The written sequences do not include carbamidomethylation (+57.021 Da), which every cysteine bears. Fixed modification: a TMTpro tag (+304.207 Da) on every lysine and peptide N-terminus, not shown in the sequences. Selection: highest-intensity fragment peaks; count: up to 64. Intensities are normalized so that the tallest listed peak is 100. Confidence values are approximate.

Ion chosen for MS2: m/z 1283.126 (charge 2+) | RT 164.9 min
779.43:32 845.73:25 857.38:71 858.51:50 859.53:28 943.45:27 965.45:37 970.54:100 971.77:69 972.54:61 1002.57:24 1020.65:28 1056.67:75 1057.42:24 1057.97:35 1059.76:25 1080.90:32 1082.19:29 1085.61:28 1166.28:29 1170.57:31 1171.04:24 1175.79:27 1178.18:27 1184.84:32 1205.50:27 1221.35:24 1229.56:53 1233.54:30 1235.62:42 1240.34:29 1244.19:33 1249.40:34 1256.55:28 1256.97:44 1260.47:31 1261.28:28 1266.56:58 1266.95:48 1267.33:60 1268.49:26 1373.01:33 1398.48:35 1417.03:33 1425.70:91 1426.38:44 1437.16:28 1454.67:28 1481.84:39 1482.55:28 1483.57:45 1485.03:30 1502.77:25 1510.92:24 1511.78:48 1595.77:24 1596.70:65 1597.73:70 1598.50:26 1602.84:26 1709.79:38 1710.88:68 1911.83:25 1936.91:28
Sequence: YYFYDNYFDLPGALLCAR
How sure: 0.90
Alternative assignments: none in contention
PTMs: only the fixed ones; Formula: C116[13C]7H170N24[15N]2O32S; Calculated mass: 2564.2371 Da; Share of listed intensity explained: 15%; Backbone bonds with an ion: 5 of 17; Observed mass: 2564.237 Da
Explained peaks: {"y9": 970.54, "b5": 1056.67, "y8": 857.38, "y8+i": 858.51, "b6": 1170.57, "y10": 1085.61, "b9": 1595.77}

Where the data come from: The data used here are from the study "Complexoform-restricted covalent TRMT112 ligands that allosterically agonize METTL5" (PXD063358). Taxon: Homo sapiens. The sample: strain: Ramos; material: cells; extract: streptavidin enrichment of probe-labelled proteins (protein-directed ABPP); method: TMT multiplex, MS3, Orbitrap; multiplexed conditions: DMSO or competitors FWG-1A, FWG-1B, FWG-2A, FWG-2B (50 µM, 3 h) followed by alkyne probes FWG-3A, FWG-3B, FWG-4A, FWG-4B (10 µM, 1 h); fraction: 01. Cleaved with trypsin. Fragmentation type: CID. The fragment scans are low resolution (about ±0.5 m/z).